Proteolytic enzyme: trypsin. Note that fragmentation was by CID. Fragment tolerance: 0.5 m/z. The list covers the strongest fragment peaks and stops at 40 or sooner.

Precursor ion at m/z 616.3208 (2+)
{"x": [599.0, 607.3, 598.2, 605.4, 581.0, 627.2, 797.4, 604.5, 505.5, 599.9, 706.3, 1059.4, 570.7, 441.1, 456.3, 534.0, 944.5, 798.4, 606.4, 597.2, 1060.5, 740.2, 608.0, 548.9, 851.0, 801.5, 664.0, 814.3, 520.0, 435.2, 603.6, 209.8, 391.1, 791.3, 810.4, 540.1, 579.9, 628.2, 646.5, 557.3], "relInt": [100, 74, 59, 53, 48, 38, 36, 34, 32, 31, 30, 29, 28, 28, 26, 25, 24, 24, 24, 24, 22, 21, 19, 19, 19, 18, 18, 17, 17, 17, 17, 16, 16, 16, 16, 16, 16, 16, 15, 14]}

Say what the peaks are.
y3 +FFK	441.1
y4 +V	540.1
y5 +S	627.2
y7 +GL	797.4
y8 +F	944.5
y9 +D	1059.4
y10²⁺ +T	581.0
b4	435.2
b8	791.3
precursor-H2O²⁺	607.3
y5 13C	628.2
y9 13C	1060.5

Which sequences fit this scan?
ATDFGLSVFFK, 0.99

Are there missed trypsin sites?
The peptide contains none.

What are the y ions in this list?
y3, y4, y5, y7, y8, y9 and y10.

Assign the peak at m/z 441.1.
m/z 441.1 = y3; the last 3 residues (FFK), charge 1+.